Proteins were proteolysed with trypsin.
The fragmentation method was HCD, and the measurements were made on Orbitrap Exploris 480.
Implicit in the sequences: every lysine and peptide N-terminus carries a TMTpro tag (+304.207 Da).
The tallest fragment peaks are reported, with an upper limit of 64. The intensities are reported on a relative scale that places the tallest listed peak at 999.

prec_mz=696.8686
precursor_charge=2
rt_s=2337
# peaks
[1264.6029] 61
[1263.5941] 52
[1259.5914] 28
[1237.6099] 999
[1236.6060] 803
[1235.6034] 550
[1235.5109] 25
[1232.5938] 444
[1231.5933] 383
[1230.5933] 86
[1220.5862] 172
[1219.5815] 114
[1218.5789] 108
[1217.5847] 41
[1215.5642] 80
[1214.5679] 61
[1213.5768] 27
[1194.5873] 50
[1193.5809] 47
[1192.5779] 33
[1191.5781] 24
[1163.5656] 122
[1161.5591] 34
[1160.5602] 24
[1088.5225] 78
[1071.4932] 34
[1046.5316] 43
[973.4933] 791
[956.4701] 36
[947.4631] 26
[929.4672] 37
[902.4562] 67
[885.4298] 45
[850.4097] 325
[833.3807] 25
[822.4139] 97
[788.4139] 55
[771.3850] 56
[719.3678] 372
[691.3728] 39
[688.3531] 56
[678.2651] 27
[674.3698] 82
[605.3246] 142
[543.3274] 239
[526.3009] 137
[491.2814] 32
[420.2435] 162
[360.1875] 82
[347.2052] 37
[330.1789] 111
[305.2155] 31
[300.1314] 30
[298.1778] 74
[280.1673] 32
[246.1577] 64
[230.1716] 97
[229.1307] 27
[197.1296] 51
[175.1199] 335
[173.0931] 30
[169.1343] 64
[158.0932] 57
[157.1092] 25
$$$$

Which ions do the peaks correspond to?
y1 +R = 175.1199, y2 +A = 246.1577, y3 +T = 347.2052, y5 +PV = 543.3274, y6 +M = 674.3698, y7 +N = 788.4139, y8 +N = 902.4562, y9 +A = 973.4933, b1 +D = 420.2435, b2 +A = 491.2814, b3 +N = 605.3246, b4 +N = 719.3678, b5 +M = 850.4097, b6 +P = 947.4631, b7 +V = 1046.5316, y1-H2O = 157.1092, y1-NH3 = 158.0932, y2-NH3 = 229.1307, y3-NH3 = 330.1789, y5-NH3 = 526.3009, y7-NH3 = 771.3850, y8-NH3 = 885.4298, y9-NH3 = 956.4701, b5-NH3 = 833.3807, a4 = 691.3728, a5 = 822.4139, precursor-NH3 2+ = 688.3531, internal-PVT-H2O = 280.1673, internal-PVT = 298.1778, internal-ANN = 300.1314, whole tag = 305.2155

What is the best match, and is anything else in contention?
DANNMPVTAR
Confidence: very high, 99%
Could also be: none found

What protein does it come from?
Peroxiredoxin-6 (Prdx6, Q6A0D0), residues 126 to 135.

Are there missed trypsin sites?
No, none.

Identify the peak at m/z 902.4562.
m/z 902.4562 is labelled y8, which refers to the last 8 residues (NNMPVTAR), charge 1+.